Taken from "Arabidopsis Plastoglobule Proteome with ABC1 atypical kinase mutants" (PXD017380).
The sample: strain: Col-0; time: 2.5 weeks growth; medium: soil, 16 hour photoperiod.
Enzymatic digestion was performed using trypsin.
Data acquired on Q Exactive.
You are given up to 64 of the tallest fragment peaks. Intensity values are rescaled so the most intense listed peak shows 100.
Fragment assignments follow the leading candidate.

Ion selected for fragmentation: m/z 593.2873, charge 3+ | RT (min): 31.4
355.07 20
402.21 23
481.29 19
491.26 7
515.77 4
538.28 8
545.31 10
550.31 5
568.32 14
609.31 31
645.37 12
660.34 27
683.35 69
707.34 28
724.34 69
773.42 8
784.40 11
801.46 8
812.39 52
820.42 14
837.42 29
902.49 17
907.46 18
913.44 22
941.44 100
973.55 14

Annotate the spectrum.
481.29	b4
545.31	y5-CH4SO
550.31	b5-H2O
568.32	b5
609.31	y5
660.34	y6-CH4SO
683.35	b6
724.34	y6
773.42	y7-CH4SO
784.40	a7
812.39	b7
837.42	y7
913.44	a8
941.44	b8

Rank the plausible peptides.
{"NRPLSDEELDAM[+15.9949]FPK": "99%"}

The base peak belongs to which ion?
m/z 941.44 is due to b8, that is, the first 8 residues (NRPLSDEE), charge 1+.

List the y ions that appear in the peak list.
y5, y6 and y7.

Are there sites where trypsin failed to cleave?
No, none.